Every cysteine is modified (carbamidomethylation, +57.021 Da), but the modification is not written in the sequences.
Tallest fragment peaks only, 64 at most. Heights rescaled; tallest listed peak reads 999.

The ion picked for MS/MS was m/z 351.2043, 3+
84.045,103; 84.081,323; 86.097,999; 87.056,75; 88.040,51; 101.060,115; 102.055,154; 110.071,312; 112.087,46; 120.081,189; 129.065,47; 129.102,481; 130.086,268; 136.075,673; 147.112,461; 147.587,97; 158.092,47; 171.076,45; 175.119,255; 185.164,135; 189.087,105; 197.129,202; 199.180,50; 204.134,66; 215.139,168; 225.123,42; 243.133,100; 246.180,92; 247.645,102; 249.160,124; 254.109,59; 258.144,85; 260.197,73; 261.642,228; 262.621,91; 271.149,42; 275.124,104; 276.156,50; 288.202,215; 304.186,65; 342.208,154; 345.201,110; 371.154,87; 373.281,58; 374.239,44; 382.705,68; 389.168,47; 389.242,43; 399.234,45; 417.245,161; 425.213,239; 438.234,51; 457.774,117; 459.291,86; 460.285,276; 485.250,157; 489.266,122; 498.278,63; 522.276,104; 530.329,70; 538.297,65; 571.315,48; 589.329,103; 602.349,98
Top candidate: HRVEIELR [firm, 99%]
Modifications: none
Elemental formula: C45H78N16O13
Explained intensity: 34%
Cleavages seen: 6 of 7
Order not shown by the fragments: V3-E4
Peak identities:
* 84.05 = imm. E-H2O
* 86.10 = imm. L/I
* 102.06 = imm. E
* 110.07 = imm. H
* 112.09 = imm. R-NH3
* 147.59 = b2++
* 158.09 = y1-NH3
* 175.12 = y1
* 261.64 = b4++
* 276.16 = b2-H2O
* 288.20 = y2
* 345.20 = precursor-H2O+++
* 382.71 = b6++
* 399.23 = y3-H2O
* 417.25 = y3
* 457.77 = y7++
* 522.28 = b4
* 530.33 = y4

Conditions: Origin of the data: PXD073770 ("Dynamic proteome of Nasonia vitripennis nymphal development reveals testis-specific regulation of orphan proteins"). Material from Nasonia vitripennis was analysed. Proteins were cut into peptides with trypsin. Recorded on Q Exactive HF.